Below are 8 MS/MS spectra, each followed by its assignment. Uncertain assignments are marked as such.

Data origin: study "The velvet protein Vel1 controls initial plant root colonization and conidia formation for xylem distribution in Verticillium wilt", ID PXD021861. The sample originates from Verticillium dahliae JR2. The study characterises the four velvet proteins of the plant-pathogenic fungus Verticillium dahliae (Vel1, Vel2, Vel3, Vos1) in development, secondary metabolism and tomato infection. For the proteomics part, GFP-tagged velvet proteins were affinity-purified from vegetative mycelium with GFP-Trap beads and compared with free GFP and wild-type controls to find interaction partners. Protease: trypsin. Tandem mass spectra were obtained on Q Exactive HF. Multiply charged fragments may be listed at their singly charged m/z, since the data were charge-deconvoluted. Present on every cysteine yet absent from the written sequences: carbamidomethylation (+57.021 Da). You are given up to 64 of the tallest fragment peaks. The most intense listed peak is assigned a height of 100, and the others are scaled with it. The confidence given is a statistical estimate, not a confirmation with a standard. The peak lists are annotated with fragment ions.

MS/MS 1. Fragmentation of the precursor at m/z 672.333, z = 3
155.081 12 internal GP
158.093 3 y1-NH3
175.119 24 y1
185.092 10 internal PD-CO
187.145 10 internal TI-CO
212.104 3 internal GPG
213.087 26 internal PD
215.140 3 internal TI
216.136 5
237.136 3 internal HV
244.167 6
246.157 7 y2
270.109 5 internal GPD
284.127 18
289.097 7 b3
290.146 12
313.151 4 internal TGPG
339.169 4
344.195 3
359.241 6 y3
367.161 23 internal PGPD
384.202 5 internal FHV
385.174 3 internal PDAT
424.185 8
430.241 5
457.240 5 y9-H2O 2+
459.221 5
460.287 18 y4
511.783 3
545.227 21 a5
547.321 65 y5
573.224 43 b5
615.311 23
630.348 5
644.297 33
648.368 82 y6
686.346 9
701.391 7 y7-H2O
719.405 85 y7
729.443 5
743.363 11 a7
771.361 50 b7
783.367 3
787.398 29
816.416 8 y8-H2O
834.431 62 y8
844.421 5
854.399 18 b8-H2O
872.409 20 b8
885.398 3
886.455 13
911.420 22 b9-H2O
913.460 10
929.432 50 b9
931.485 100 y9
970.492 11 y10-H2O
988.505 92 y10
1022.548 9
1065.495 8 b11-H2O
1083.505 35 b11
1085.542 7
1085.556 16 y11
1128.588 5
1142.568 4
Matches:
- AGCFHVVTGPGPDATSTIAR as its M+1 isotope | 90%

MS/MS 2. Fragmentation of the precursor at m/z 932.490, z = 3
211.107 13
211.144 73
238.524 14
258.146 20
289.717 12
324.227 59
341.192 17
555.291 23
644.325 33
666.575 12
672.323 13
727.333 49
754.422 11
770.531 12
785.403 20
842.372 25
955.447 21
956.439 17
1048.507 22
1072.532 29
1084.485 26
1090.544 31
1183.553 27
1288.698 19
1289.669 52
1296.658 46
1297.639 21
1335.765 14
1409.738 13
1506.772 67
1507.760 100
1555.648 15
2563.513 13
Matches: no confident match

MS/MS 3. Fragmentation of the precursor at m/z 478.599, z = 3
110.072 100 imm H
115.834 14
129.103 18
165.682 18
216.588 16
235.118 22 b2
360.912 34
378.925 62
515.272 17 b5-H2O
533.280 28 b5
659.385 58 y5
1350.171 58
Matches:
- HPGLQIEENKIR | 85%

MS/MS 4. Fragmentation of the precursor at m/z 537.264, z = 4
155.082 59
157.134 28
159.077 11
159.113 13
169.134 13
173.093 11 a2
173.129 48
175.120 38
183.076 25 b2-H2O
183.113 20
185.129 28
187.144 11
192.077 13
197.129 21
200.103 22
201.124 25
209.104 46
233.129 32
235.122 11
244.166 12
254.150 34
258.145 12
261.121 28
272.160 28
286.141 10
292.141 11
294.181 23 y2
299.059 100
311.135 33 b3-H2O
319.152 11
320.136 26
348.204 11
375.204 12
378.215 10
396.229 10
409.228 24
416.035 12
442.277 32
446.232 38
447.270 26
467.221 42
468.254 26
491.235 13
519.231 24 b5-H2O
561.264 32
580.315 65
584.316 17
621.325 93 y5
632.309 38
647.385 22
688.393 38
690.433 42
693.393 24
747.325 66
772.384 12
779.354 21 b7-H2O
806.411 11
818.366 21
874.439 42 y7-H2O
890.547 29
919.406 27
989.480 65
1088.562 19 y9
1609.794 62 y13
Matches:
- EAQAHPYFNPVRDPETFK | 60%

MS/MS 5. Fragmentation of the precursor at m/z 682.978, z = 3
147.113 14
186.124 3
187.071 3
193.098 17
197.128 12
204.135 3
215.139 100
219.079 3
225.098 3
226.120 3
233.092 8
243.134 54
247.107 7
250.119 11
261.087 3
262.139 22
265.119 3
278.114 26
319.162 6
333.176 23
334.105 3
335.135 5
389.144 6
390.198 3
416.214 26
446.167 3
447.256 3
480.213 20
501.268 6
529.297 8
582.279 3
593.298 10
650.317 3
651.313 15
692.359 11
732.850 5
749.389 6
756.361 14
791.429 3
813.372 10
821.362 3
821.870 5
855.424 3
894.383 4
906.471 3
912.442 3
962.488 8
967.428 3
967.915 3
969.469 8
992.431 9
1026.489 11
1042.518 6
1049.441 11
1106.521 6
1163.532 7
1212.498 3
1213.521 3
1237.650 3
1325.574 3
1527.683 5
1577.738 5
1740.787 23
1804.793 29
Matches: unassigned

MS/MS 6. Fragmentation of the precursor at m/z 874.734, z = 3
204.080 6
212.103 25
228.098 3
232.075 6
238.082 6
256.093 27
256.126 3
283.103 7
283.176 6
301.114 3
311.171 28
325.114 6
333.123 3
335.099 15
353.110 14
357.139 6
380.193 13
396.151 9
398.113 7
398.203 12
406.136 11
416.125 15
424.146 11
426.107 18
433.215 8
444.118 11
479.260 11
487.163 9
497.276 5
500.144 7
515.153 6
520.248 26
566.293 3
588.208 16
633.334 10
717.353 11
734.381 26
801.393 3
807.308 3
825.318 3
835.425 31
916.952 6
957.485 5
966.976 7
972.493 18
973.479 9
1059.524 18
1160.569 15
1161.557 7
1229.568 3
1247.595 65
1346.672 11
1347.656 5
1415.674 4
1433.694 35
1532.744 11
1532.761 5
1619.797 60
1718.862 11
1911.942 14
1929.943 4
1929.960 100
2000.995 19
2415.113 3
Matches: no confident match

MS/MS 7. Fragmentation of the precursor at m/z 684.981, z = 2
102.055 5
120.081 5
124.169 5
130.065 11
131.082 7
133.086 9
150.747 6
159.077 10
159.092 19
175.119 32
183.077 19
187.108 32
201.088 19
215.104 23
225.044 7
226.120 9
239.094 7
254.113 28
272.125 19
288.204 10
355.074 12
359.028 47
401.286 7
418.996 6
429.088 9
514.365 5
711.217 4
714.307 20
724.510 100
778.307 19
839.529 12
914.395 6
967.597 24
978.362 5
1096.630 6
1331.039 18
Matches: not identified

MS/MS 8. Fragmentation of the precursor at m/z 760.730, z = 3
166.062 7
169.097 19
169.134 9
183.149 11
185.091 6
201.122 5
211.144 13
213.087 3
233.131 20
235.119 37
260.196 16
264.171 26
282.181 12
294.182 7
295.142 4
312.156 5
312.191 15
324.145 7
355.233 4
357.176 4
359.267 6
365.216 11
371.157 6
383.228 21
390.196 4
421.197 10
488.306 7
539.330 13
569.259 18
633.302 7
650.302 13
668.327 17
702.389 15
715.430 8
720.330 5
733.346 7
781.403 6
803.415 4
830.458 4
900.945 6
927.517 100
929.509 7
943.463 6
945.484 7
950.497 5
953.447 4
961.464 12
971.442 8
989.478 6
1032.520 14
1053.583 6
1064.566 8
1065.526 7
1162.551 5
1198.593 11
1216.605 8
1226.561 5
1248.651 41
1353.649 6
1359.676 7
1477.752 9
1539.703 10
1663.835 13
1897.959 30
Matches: not identified